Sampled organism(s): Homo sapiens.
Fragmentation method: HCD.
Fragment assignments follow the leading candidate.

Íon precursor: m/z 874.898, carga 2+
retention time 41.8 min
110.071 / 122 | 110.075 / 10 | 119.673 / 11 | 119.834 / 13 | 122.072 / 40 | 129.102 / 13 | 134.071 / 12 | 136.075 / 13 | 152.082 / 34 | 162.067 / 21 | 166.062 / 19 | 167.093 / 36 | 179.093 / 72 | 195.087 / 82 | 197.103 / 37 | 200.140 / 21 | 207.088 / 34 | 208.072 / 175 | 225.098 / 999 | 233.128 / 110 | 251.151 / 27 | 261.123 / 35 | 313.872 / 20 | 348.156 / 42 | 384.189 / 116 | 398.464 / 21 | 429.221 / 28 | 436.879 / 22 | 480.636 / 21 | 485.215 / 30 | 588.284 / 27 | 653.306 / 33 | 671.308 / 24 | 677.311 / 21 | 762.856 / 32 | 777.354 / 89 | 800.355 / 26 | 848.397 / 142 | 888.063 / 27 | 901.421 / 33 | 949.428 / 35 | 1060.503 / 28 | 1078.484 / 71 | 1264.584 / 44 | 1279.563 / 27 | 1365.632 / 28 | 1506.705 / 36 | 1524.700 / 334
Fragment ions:
y3	384.189
y5	588.284
y7	848.397
y9	1078.484
y11	1264.584
y13	1524.700
y13 2+	762.856
b2	225.098
b4	485.215
b6	671.308
b7	800.355
y13-H2O	1506.705
b2-H2O	207.088
b6-H2O	653.306
a2	197.103
PY-CO internal	233.128
HL internal	251.151
PY internal	261.123
PYS internal	348.156
PYSVET internal	677.311
imm H	110.071
imm Y	136.075
Match: SHPYSVETPYGFHLD
Confidence in the match: confident, 99%
Modifications: none | Calculated mass: 1747.7842 Da | Bond coverage: 7 of 14 | From protein: KN motif and ankyrin repeat domain-containing protein 4 (KANK4, Q5T7N3) | Location: 22-36 | Species: Homo sapiens | Order not shown by the fragments: S1-H2, P3-Y4, S5-V6, P9-Y10, G11-F12, H13-D15